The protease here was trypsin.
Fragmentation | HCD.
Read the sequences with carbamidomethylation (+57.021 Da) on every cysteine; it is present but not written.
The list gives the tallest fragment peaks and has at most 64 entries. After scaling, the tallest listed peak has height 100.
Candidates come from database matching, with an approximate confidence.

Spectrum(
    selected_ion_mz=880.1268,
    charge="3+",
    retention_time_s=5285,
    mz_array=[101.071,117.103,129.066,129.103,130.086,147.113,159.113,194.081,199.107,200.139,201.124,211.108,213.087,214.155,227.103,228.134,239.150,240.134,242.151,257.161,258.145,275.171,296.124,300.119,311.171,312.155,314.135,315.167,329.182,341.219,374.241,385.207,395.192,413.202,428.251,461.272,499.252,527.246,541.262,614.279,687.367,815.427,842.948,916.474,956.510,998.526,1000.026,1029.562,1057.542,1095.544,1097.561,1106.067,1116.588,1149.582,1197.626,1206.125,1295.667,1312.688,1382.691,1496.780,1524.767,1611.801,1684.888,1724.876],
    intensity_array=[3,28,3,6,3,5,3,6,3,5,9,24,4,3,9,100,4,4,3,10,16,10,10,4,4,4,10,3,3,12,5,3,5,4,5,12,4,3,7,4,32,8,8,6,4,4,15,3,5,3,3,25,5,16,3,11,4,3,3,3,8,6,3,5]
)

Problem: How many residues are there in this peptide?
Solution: It has 26 residues.

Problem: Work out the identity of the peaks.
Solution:
m/z 228.134: b2+
m/z 687.367: y6+
m/z 1106.067: y22++
m/z 211.108: b2-NH3+
m/z 258.145: y2-NH3+
m/z 1149.582: y23++
m/z 1000.026: y20++
m/z 461.272: y4+
m/z 341.219: b3+
m/z 1206.125: y24++
m/z 314.135: internal PES
m/z 257.161: y2-H2O+
m/z 275.171: y2+
m/z 296.124: internal PES-H2O
m/z 227.103: internal PE
m/z 201.124: internal IS
m/z 815.427: y8+
m/z 842.948: y16++
m/z 541.262: internal PESVQ
m/z 129.103: y1-H2O+
m/z 916.474: y9+
m/z 428.251: b4+
m/z 147.113: y1+
m/z 1116.588: y11+
m/z 1057.542: y21++
m/z 374.241: y3+
m/z 200.139: a2+
m/z 311.171: internal QIS-H2O
m/z 213.087: internal PD
m/z 300.119: internal SPD
m/z 956.510: y19++
m/z 413.202: internal ISPD
m/z 315.167: internal SVQ
m/z 214.155: internal QI-CO
m/z 101.071: Q immonium
m/z 1684.888: y16+
m/z 1029.562: y10+
m/z 129.066: internal GA
m/z 527.246: internal PDSGGL
m/z 242.151: internal QI
m/z 1097.561: y22-NH3++
m/z 199.107: internal PE-CO
m/z 130.086: y1-NH3+
m/z 329.182: internal QIS

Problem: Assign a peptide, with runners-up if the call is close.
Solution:
* VQISPDSGGLPERSVSLTGAPESVQK, probability 99%

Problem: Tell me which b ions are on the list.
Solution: b2, b3 and b4.